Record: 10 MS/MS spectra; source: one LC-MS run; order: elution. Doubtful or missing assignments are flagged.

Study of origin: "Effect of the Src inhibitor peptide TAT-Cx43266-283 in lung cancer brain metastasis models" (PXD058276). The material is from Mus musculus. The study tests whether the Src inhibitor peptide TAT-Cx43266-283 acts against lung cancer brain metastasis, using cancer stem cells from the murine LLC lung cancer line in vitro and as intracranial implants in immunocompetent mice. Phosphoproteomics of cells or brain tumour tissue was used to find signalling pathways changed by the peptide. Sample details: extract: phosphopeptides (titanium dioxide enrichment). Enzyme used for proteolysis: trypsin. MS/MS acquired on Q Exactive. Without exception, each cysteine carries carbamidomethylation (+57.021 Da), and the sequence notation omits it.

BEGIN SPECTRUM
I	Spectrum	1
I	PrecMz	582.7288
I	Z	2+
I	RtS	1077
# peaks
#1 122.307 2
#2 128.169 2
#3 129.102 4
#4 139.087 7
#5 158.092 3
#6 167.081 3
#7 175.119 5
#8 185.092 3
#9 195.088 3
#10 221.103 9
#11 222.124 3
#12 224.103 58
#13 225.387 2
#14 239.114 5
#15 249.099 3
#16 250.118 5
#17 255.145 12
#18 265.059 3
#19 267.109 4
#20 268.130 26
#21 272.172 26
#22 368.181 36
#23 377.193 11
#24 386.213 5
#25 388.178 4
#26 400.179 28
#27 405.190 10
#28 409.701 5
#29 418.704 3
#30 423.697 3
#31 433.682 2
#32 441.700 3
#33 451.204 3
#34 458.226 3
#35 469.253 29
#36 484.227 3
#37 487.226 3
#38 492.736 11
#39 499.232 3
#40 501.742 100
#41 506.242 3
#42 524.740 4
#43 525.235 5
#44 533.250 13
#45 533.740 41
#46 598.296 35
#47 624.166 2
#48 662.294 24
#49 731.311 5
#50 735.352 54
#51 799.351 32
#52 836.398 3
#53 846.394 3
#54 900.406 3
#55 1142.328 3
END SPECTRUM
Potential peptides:
- S(ph)PTHEM(ox)NPR: 0.98
Modifications: phosphorylation on S1 and oxidation on M6; Order not fixed by the main ion series: none
Peak assignments:
y1-NH3+	158.092
b2-H3PO4+	167.081
y1+	175.119
y2-NH3+	255.145
b2+	265.059
b3-H3PO4+	268.130
y2+	272.172
y6-CH4SO++	368.181
y3+	386.213
y6++	400.179
b4-H3PO4+	405.190
y7-H2O++	441.700
y4-CH4SO+	469.253
y8++	499.232
y4+	533.250
p-H3PO4++	533.740
y5-CH4SO+	598.296
y5+	662.294
y6-CH4SO+	735.352
y6+	799.351
y7-CH4SO+	836.398
y7+	900.406

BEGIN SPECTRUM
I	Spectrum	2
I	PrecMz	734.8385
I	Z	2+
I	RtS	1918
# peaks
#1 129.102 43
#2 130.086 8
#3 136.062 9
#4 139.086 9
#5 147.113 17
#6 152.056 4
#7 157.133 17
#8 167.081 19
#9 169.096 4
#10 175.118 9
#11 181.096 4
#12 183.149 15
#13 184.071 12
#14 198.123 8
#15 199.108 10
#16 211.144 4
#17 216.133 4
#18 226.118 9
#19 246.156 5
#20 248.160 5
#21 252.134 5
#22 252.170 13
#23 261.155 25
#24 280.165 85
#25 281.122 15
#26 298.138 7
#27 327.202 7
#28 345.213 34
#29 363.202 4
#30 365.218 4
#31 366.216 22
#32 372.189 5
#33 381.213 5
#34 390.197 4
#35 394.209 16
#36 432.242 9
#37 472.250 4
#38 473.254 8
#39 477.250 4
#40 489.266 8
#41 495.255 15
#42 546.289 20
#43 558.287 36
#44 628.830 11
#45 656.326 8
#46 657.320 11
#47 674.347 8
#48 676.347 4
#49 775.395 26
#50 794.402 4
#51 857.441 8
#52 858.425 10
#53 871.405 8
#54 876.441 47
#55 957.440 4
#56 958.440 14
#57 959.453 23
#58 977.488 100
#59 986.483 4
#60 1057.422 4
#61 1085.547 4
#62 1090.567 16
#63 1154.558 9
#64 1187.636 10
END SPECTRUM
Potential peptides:
- GGS(ph)PLTTTQGGSPTK: 0.99
Modifications: phosphorylation on S3; Order not fixed by the main ion series: G1-S3
Peak assignments:
y1-H2O+	129.102
y1-NH3+	130.086
y1+	147.113
internal PT-H2O	181.096
internal PL-CO	183.149
b3-H3PO4+	184.071
internal PT	199.108
internal PL	211.144
y2+	248.160
b4-H3PO4+	281.122
y3-H2O+	327.202
y3+	345.213
b5-H3PO4+	394.209
y4+	432.242
y5+	489.266
b6-H3PO4+	495.255
y6+	546.289
y13-H3PO4++	628.830
y7-NH3+	657.320
y7+	674.347
y8+	775.395
y9-H2O+	858.425
y9+	876.441
y10+	977.488
y11+	1090.567
y12+	1187.636

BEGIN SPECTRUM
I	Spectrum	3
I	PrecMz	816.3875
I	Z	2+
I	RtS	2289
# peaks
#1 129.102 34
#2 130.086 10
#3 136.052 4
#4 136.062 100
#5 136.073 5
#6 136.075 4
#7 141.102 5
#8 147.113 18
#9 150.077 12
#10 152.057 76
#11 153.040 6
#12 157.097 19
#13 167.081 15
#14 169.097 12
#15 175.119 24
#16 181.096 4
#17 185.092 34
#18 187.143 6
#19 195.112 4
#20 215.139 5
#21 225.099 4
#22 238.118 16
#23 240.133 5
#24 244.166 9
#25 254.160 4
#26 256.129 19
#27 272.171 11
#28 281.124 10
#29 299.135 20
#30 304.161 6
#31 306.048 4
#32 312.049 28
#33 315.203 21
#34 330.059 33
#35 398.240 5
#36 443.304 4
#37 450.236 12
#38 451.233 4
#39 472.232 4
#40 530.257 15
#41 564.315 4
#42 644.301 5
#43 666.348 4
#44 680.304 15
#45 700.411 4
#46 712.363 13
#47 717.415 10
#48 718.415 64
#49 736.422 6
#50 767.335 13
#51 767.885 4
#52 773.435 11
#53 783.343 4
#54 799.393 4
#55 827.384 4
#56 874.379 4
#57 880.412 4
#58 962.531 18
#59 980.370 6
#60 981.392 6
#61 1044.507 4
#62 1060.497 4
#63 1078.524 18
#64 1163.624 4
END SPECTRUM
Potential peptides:
- SPAPSNPTLSPST(ph)PAK: 0.90
- SPAPSNPTLSPS(ph)TPAK: 0.05
The site of the modification is ambiguous.
Modifications: phosphorylation on T13; Order not fixed by the main ion series: S1-P2, P4-N6, P7-T8, P11-T13, P14-A15
Peak assignments, taking the likeliest candidate:
y1-H2O+	129.102
y1-NH3+	130.086
y1+	147.113
a2+	157.097
b2-H2O+	167.081
b2+	185.092
b3-H2O+	238.118
b3+	256.129
internal PSN-H2O	281.124
internal PSN	299.135
y3+	315.203
y4-H3PO4+	398.240
y6+	680.304
y7+	767.335
y8+	880.412
y10-H2O+	1060.497
y10+	1078.524

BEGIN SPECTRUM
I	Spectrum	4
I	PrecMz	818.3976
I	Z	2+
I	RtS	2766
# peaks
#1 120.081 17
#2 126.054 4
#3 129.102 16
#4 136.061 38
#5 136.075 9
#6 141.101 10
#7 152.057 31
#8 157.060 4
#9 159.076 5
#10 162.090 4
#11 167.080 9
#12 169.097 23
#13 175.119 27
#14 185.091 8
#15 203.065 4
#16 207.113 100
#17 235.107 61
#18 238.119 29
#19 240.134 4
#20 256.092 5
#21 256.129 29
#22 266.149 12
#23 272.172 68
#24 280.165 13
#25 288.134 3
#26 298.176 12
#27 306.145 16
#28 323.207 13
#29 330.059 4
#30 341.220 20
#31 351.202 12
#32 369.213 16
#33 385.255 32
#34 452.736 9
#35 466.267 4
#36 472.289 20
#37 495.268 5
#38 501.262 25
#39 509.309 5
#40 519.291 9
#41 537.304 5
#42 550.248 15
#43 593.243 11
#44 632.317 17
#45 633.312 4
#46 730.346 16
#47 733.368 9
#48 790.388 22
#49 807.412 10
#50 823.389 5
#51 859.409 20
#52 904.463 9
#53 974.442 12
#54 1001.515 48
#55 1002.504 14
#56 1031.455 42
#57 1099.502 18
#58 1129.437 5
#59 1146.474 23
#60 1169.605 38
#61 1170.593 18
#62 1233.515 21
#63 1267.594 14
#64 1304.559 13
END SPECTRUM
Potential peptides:
- APSLPAPPPSGAPGS(ph)PR: 0.99
Modifications: phosphorylation on S15; Order not fixed by the main ion series: A1-P2, P7-A12, P13-S15
Peak assignments:
a2+	141.101
b2+	169.097
y1+	175.119
b3-H2O+	238.119
b3+	256.129
internal PAP	266.149
y2+	272.172
internal PSL-H2O	280.165
internal PSL	298.176
a4+	341.220
b4-H2O+	351.202
b4+	369.213
y10-H3PO4++	452.736
b5+	466.267
y5-H3PO4+	495.268
y11-H3PO4++	501.262
a6+	509.309
b6-H2O+	519.291
b6+	537.304
y11++	550.248
y5+	593.243
y9-H3PO4+	807.412
y10-H3PO4+	904.463
y11-H3PO4+	1001.515
y11+	1099.502
y13-H3PO4+	1169.605
y13+	1267.594

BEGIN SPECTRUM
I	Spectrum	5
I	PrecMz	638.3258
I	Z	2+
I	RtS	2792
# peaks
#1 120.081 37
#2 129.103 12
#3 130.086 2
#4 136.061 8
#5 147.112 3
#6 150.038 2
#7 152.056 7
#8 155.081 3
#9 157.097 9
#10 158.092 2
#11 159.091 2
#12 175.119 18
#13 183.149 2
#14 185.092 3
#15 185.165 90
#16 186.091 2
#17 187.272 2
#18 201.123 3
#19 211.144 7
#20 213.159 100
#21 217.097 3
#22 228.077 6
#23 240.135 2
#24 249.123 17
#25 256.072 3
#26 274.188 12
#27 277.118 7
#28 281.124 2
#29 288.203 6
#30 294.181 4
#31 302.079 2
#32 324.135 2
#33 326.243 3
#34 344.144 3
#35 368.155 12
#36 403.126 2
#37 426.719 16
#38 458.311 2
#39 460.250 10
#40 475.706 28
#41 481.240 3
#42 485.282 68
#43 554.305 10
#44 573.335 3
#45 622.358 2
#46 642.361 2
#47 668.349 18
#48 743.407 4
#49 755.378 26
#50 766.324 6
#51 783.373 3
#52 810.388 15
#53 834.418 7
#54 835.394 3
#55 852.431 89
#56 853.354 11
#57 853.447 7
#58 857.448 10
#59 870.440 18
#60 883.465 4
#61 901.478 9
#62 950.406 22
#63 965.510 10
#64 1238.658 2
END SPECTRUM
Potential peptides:
- LVLPSNS(ph)PNVR: 0.99
Modifications: phosphorylation on S7; Order not fixed by the main ion series: L1-V2, N6-S7, P8-N9
Peak assignments:
internal PS-CO	157.097
y1-NH3+	158.092
y1+	175.119
internal LP-CO	183.149
internal PS	185.092
a2+	185.165
internal LP	211.144
b2+	213.159
y2+	274.188
b3+	326.243
y8-H3PO4++	426.719
y8++	475.706
y4+	485.282
y5-H3PO4+	554.305
y6-H3PO4+	668.349
y7-H3PO4+	755.378
y6+	766.324
y8-H3PO4+	852.431
y7+	853.354
y8+	950.406
y9-H3PO4+	965.510

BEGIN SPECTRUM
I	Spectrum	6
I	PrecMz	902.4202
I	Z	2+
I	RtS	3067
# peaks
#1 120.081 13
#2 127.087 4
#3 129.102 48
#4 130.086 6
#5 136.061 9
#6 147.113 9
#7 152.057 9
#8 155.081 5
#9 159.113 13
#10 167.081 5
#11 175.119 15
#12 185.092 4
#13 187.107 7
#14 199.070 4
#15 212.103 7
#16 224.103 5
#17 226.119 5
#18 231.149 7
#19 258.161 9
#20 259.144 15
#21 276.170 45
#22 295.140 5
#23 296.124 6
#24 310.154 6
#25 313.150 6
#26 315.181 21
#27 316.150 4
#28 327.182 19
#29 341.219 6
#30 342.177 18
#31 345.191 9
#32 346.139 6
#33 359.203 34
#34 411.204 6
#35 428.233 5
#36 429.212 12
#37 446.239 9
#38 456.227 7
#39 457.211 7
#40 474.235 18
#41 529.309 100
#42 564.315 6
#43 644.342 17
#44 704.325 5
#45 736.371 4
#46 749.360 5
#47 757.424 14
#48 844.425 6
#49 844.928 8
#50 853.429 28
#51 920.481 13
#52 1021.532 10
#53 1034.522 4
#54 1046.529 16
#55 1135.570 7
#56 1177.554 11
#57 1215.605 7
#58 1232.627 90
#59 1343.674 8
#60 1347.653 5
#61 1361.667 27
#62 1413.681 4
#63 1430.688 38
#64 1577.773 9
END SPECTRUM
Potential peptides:
- KFS(ph)EPNTYIDGLPSR: 0.99
Modifications: phosphorylation on S3; Order not fixed by the main ion series: K1-F2, G11-L12, P13-S14
Peak assignments:
imm F	120.081
internal PS-H2O	167.081
y1+	175.119
internal PS	185.092
internal PN	212.103
b2-H2O+	258.161
b2-NH3+	259.144
b2+	276.170
internal PNT-H2O	295.140
internal PNT	313.150
y3-NH3+	342.177
b3-H3PO4+	345.191
y3+	359.203
b4-H3PO4+	474.235
y5+	529.309
y6+	644.342
internal PNTYID	704.325
y7+	757.424
p-H3PO4++	853.429
y8+	920.481
y9+	1021.532
y10+	1135.570
b10-H3PO4+	1177.554
y11-NH3+	1215.605
y11+	1232.627
y12-H2O+	1343.674
b12-H3PO4+	1347.653
y12+	1361.667
y13-H3PO4+	1430.688
y14-H3PO4+	1577.773

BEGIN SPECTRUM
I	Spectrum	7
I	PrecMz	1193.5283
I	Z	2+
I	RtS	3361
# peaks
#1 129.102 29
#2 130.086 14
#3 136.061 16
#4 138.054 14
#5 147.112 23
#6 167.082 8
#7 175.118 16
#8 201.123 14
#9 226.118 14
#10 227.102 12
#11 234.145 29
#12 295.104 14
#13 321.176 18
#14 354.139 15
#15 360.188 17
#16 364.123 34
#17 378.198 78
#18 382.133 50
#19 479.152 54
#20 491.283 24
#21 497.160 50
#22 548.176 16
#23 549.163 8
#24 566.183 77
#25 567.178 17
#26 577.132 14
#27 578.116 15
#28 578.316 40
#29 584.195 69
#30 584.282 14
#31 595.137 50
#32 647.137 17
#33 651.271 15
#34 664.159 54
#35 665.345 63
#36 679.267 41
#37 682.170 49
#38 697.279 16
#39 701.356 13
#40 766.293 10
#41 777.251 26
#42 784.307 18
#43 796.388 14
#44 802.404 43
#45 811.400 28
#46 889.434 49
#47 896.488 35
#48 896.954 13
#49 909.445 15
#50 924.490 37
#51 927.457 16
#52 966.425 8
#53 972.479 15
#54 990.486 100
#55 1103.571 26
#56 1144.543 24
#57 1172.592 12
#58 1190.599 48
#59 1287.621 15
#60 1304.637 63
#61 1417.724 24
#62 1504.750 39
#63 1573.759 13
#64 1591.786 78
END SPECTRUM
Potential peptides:
- (pyro)-QNS(ph)SDSISSLNSITSHSSIGSSK: 0.80
- (pyro)-QNSS(ph)DSISSLNSITSHSSIGSSK: 0.20
The site of the modification is ambiguous.
Peak assignments, taking the likeliest candidate:
y1-H2O+	129.102
y1-NH3+	130.086
y1+	147.112
internal SI	201.123
y2+	234.145
b3-H3PO4+	295.104
y3+	321.176
y4-H2O+	360.188
y4+	378.198
b4-H3PO4+	382.133
y5+	491.283
b5-H3PO4+	497.160
b5-H2O+	577.132
b5-NH3+	578.116
y6+	578.316
b6-H3PO4+	584.195
b5+	595.137
b6-H2O+	664.159
y7+	665.345
b6+	682.170
b7-H3PO4+	697.279
b7-H2O+	777.251
b8-H3PO4+	784.307
y8+	802.404
y9+	889.434
y10-H2O+	972.479
y10+	990.486
y11+	1103.571
p-H3PO4++	1144.543
y12-H2O+	1172.592
y12+	1190.599
y13-NH3+	1287.621
y13+	1304.637
y14+	1417.724
y15+	1504.750
y16+	1591.786

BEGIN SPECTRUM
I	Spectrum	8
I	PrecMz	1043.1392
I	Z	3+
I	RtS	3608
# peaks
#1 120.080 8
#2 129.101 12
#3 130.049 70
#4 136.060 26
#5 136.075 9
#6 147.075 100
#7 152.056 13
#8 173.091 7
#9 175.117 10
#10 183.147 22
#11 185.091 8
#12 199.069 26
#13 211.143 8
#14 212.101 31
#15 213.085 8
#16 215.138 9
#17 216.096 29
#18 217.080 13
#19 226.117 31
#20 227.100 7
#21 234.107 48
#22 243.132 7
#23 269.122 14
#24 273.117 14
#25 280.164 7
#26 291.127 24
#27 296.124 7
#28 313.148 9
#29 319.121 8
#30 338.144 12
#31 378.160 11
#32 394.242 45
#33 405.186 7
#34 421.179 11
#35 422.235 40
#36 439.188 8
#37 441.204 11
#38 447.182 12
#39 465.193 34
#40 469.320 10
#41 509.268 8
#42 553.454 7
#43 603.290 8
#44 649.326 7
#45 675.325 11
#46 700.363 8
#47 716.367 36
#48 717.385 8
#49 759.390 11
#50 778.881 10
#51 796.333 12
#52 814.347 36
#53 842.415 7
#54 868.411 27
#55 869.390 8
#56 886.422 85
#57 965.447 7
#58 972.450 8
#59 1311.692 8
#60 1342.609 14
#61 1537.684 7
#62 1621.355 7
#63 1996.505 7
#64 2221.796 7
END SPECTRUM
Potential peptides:
- S(ph)PEHLGLPQSQSALEMPNGSTPGGPISSGSQ: 0.90
Modifications: phosphorylation on S1; Order not fixed by the main ion series: S1-L7, P8-M16, P17-T21, P22-G24, P25-I26
Peak assignments:
y1-NH3+	130.049
y1+	147.075
internal LP-CO	183.147
internal LP	211.143
internal PN	212.101
internal LE-CO	215.138
y2-H2O+	216.096
y2-NH3+	217.080
internal PQ	226.117
internal PE	227.100
y2+	234.107
internal LE	243.132
internal PNG	269.122
y3-H2O+	273.117
y3+	291.127
b3-H3PO4+	296.124
internal PQS	313.148
internal SSGS	319.121
y4+	378.160
internal PGGPI	422.235
internal PQSQ	441.204
y5-H2O+	447.182
y5+	465.193
internal PGGPIS	509.268
b6-H3PO4+	603.290
y7+	675.325
b7-H3PO4+	716.367
b15-H3PO4++	778.881
b7-H2O+	796.333
b7+	814.347
y10-H2O+	868.411
y10-NH3+	869.390
y10+	886.422
y15+	1342.609

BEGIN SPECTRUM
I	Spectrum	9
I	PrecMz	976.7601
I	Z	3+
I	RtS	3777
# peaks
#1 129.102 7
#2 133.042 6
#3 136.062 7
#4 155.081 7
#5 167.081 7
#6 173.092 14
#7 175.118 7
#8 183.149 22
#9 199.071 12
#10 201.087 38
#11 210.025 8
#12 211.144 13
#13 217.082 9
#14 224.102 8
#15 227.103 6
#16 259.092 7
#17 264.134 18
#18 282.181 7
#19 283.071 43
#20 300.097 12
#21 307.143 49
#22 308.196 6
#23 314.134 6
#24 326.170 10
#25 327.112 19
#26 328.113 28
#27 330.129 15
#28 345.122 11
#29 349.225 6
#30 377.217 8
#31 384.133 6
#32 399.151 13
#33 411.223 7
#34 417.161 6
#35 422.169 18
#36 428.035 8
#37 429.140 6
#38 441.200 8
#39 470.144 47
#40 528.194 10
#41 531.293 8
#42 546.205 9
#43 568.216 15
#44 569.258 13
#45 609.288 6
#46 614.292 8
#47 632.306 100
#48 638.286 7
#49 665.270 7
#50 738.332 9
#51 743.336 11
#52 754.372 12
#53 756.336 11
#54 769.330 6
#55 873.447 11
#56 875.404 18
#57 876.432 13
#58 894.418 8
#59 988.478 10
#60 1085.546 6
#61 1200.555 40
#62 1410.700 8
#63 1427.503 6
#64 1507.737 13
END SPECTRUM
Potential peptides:
- AEESEPLPSCPGS(ph)PPLPDDLQPLDCK: 0.75
- AEESEPLPS(ph)CPGSPPLPDDLQPLDCK: 0.20
The site of the modification is ambiguous.
Peak assignments, taking the likeliest candidate:
y1-H2O+	129.102
imm C(cam)	133.042
internal PG	155.081
a2+	173.092
internal PL-CO	183.149
internal ES-H2O	199.071
b2+	201.087
internal PL	211.144
internal ES	217.082
internal EP	227.103
internal EE	259.092
y2+	307.143
internal PLP	308.196
internal SEP	314.134
internal LPD	326.170
internal PSC-H2O	327.112
internal PDD	328.113
b3+	330.129
internal PSC	345.122
b4-H2O+	399.151
b4+	417.161
y3+	422.169
internal LPDD	441.200
b5-H2O+	528.194
b5+	546.205
internal PDDLQ	569.258
y5-H2O+	614.292
y5+	632.306
b7-H2O+	738.332
y6-NH3+	743.336
y13++	754.372
b7+	756.336
y7+	873.447
y8+	988.478
y10+	1200.555
y12+	1410.700
y13+	1507.737

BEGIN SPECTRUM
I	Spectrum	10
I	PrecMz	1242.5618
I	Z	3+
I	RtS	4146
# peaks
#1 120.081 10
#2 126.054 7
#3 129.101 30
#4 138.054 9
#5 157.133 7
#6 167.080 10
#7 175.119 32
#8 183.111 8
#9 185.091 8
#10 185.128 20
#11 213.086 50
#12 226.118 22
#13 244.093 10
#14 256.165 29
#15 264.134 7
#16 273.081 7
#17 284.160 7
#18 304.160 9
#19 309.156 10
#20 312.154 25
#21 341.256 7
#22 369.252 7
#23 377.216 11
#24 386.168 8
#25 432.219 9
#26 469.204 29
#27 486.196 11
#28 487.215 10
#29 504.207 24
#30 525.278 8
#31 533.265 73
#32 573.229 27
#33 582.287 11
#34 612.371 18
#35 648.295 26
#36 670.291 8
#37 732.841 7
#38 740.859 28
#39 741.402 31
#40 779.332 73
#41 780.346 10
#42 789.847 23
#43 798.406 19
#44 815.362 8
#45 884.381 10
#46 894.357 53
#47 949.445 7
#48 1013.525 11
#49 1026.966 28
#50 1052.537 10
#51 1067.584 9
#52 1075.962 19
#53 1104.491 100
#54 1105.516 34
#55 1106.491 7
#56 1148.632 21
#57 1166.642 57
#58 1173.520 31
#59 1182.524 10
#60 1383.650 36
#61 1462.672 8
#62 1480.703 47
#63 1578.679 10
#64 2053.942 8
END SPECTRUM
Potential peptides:
- LAALKDEPQTVPDVPSFGDS(ph)PPLS(ph)PIDMDTQER: 0.70
- LAALKDEPQTVPDVPS(ph)FGDSPPLS(ph)PIDMDTQER: 0.30
The site of the modification is ambiguous.
Peak assignments, taking the likeliest candidate:
imm F	120.081
a2+	157.133
internal PS-H2O	167.080
y1+	175.119
internal PS	185.091
b2+	185.128
internal PD	213.086
internal PQ	226.118
b3+	256.165
internal VPS	284.160
y2+	304.160
internal VPD	312.154
a4+	341.256
b4+	369.252
y3+	432.219
internal PSFGD	504.207
b10-H2O++	525.278
y4+	533.265
b6+	612.371
y5+	648.295
y13-H3PO4++	740.859
b7+	741.402
y6+	779.332
y13++	789.847
y7+	894.357
b10+	1067.584
y19-H3PO4++	1075.962
y9+	1104.491
b11-H2O+	1148.632
b11+	1166.642
y10-H3PO4+	1173.520
y12-H3PO4+	1383.650
y13-H3PO4+	1480.703
y13+	1578.679